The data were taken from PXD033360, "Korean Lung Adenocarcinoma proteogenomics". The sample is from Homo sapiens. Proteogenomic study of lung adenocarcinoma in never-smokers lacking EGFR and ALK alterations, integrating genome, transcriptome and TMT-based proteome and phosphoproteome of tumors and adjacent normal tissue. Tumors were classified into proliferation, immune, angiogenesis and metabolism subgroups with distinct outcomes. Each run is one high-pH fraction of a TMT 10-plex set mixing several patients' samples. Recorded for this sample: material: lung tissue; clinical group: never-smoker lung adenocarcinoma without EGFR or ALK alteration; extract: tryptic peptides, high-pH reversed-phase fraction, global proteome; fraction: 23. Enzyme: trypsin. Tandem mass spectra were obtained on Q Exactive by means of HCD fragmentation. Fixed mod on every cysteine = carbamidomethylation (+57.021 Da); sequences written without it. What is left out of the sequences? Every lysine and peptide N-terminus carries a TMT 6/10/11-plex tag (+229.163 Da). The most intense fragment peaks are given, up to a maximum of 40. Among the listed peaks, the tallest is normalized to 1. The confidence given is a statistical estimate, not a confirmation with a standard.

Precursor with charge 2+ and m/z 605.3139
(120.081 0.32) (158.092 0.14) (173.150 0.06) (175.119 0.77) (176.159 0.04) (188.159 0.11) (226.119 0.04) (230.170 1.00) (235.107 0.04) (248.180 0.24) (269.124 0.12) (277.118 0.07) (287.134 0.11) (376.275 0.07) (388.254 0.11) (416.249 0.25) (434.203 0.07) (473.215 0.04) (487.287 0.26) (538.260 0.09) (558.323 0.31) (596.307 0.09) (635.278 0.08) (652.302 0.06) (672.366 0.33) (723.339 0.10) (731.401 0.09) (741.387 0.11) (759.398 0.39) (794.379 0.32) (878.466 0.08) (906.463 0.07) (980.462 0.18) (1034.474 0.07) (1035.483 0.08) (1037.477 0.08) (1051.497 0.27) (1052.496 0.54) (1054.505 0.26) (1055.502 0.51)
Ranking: {"WAANSFER": "99%"}
Mods: only the fixed ones
Calculated monoisotopic mass: 1208.6141 Da
Mass error: -0.7 ppm
Intensity explained: 66%
Bonds covered: 7 of 7
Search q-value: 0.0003
Taxon: Homo sapiens
Neutral mass: 1208.613 Da
Order not fixed by the main ion series: none
Peak assignments: [(120.081, "immonium F"), (158.092, "y1-NH3"), (175.119, "y1"), (230.170, "tag ion"), (235.107, "internal-SF"), (277.118, "internal-FE"), (287.134, "y2-NH3"), (388.254, "a1"), (416.249, "b1"), (434.203, "y3-NH3"), (487.287, "b2"), (538.260, "y4"), (558.323, "b3"), (596.307, "p-H2O 2+"), (635.278, "y5-NH3"), (652.302, "y5"), (672.366, "b4"), (723.339, "y6"), (731.401, "a5"), (741.387, "b5-H2O"), (759.398, "b5"), (794.379, "y7"), (878.466, "a6"), (906.463, "b6")]